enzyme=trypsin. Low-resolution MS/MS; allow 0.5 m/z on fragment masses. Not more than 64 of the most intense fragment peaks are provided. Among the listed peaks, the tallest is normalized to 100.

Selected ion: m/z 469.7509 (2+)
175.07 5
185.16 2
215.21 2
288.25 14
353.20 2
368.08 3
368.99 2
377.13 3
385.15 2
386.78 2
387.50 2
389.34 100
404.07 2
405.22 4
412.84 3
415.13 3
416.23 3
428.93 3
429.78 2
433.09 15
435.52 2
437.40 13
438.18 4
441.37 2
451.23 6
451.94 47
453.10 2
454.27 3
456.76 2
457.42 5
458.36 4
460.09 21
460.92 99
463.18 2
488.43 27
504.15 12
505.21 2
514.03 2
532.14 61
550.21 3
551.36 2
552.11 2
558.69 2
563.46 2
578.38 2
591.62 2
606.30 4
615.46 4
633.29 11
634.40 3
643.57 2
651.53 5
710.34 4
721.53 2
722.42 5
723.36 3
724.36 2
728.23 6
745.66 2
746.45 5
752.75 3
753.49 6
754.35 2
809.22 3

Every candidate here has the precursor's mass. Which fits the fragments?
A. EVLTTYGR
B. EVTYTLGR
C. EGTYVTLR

The answer is C.

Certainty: high
Interpreted peaks: b3 or y2 288.25 | y3 389.34 | b4 451.23 | parent-H2O²⁺ 460.92 | y4 488.43 | b6-H2O 633.29 | b7-H2O 746.45